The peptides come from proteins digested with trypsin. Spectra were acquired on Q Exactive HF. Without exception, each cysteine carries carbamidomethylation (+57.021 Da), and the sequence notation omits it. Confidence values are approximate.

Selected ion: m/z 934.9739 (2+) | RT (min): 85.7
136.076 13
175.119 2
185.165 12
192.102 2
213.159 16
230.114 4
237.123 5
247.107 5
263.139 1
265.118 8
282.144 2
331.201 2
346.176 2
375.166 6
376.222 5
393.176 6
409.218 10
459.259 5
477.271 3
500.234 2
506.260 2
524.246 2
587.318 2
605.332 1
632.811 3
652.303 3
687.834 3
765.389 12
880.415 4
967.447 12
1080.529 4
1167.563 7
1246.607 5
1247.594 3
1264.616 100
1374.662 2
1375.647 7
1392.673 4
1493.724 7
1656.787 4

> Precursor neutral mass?
It comes to 1867.933 Da, via (m/z − 1.00728) × 2.

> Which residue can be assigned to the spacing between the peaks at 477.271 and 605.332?
The difference is 128.061, which corresponds to glutamine (Q), residue mass 128.059.

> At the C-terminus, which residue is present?
That is arginine (R).

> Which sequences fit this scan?
1. LVYTQPSLSDIQDYAR [99%]

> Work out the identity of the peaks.
imm. Y	136.076
y1	175.119
a2	185.165
b2	213.159
internal TQ	230.114
internal YT-28	237.123
internal YT-18	247.107
internal VY	263.139
internal YT	265.118
internal YTQ-18	375.166
b3	376.222
internal YTQ	393.176
y3	409.218
b4-18	459.259
b4	477.271
internal PSLSD	500.234
y4	524.246
b5-18	587.318
b5	605.332
y11^2+	632.811
y5	652.303
y12-18^2+	687.834
y6	765.389
y7	880.415
y8	967.447
y9	1080.529
y10	1167.563
y11-18	1246.607
y11-17	1247.594
y11	1264.616
y12-18	1374.662
y12-17	1375.647
y12	1392.673
y13	1493.724
y14	1656.787

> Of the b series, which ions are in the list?
b2, b3, b4 and b5.

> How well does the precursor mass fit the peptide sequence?
The error is +0.9 ppm, given a calculated m/z of 934.9731.

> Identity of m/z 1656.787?
m/z 1656.787 is y14: the last 14 residues (YTQPSLSDIQDYAR), charge 1+.